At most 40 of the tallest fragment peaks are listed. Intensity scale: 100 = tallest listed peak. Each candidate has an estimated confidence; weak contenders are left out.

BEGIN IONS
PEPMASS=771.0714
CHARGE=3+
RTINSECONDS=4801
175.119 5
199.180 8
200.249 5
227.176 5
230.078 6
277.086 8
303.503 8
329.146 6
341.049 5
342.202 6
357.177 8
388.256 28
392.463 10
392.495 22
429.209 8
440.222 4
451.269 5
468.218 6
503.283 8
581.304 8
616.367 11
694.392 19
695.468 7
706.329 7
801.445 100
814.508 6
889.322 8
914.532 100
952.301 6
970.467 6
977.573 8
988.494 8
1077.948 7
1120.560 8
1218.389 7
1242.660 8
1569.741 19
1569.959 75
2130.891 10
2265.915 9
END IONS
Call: DKSHLIM(ox)EVDNVLGQLDGALK, probability 0.99
Modified residues: oxidation on M7
Formula: C99H167N27O34S
Monoisotopic mass: 2310.1889 Da
Explained intensity: 58%
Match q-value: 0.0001
Measured neutral mass: 2310.192 Da
Labelled peaks: 388.256 [y4] | 503.283 [y5] | 616.367 [y6] | 801.445 [y8] | 914.532 [y9] | 1242.660 [y12] | 468.218 [b4] | 581.304 [b5] | 694.392 [b6] | 970.467 [b8] | 1120.560 [b10-CH4SO] | 199.180 [int LI-CO] | 227.176 [int LI] | 230.078 [int DN] | 277.086 [int M(ox)E] | 329.146 [int VDN] | 357.177 [int QLD] | 451.269 [int SHLI]

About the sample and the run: The sample derives from Schistosoma mansoni. Adult worms perfused from mice at 45 days, fixed in RNAlater, microdissected; sonicated, RapiGest denaturation, reduction/alkylation, trypsin digestion; nano-LC-MS/MS DDA on Q Exactive HF, Orbitrap Fusion (CID/HCD) or Q Exactive (geLC). Experimental condition: material: esophageal fragment; time: adult, 45 days after mouse infection. Enzyme: trypsin.